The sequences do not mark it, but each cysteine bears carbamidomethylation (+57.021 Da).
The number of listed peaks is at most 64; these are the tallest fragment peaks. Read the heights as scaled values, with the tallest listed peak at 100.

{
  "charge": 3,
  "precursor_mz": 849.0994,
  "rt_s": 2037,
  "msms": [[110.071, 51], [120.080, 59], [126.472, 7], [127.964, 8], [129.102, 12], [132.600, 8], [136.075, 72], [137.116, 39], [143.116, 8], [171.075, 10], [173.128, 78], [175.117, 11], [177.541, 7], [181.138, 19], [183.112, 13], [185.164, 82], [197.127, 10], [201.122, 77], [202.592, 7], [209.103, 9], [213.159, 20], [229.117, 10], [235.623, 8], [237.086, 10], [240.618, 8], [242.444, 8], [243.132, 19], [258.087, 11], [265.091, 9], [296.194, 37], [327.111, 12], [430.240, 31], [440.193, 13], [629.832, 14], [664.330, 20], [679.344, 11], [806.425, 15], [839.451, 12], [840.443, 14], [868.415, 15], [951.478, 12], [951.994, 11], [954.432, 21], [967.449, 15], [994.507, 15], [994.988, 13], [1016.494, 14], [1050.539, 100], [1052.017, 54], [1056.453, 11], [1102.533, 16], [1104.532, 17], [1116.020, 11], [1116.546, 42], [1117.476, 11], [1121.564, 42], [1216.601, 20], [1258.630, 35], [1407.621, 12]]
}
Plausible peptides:
1) ISIEN(+0.98)SEEALTVHAPFPAAHPASR	strong, 85%
Mods: deamidation on N5
Elemental formula: C112H173N31O37
Error: +6.1 ppm
Share of listed intensity explained: 53%
Cleavages seen: 11 of 23
Protein match: Adhesion G-protein coupled receptor G1 (ADGRG1, Q9Y653)
Residues: 56-79
Measured neutral mass: 2544.276 Da
Stretches of unproven order: S6-V12, P15-F16, P17-H20, P21-S23
Explained peaks: y1 = 175.117 | y4 = 430.240 | y8 = 806.425 | y10 = 1050.539 | y11 = 1121.564 | y12 = 1258.630 | y12++ = 629.832 | y19++ = 994.507 | y20++ = 1052.017 | y21++ = 1116.546 | y23++ = 1216.601 | b2 = 201.122 | b2-H2O = 183.112 | b3-H2O = 296.194 | a2 = 173.128 | internal-HA = 209.103 | internal-IE = 243.132 | Imm-H = 110.071 | Imm-F = 120.080

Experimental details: Sample species: Homo sapiens. Sample details: material: primary proximal tubular epithelial cells; method: SILAC spike-in (heavy reference), Q Exactive. The method of fragmentation was HCD.